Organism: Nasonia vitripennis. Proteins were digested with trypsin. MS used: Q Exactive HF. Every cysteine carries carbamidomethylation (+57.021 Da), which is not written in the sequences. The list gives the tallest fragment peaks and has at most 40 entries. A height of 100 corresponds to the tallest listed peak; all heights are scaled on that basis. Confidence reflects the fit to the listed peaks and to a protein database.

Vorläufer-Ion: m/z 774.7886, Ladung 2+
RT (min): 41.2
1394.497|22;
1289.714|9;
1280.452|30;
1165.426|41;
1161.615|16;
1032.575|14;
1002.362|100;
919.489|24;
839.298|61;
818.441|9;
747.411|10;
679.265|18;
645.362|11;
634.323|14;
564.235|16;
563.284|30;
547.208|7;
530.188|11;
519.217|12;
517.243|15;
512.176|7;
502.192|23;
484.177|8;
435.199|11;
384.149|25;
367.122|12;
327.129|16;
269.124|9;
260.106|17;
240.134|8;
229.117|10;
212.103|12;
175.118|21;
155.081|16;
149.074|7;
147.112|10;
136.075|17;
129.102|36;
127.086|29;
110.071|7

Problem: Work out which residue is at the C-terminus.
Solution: Residue: arginine (R).

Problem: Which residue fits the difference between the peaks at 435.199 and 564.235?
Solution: The gap amounts to 129.036; the matching residue is glutamate (E) at residue mass 129.043.

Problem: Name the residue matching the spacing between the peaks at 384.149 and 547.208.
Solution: Here the gap is 163.059, a match for tyrosine (Y) with its residue mass of 163.063.

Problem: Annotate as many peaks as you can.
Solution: 175.118 = y1+ +R, 435.199 = y3+ +ME, 564.235 = y4+ +E, 679.265 = y5+ +D, 839.298 = y6+ +C, 1002.362 = y7+ +Y, 1165.426 = y8+ +Y, 1280.452 = y9+ +D, 1394.497 = y10+ +N, 155.081 = b2+ +GP, 269.124 = b3+ +N, 384.149 = b4+ +D, 547.208 = b5+ +Y, 367.122 = b4-NH3+, 530.188 = b5-NH3+, 127.086 = a2+, 519.217 = a5+, 212.103 = internal-PN, 327.129 = internal-PND, 136.075 = immonium Y

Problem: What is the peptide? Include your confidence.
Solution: GPNDYYCDEMER (confidence 99%)
Further peaks fit a co-eluting peptide: MQKEITALAPSTMK [z=2] - 147.112 = y1+, 260.106 = b2+, 517.243 = b4+, 563.284 = y5+, 634.323 = y6+, 818.441 = y8+, 919.489 = y9+, 1032.575 = y10+, 1161.615 = y11+, 1289.714 = y12+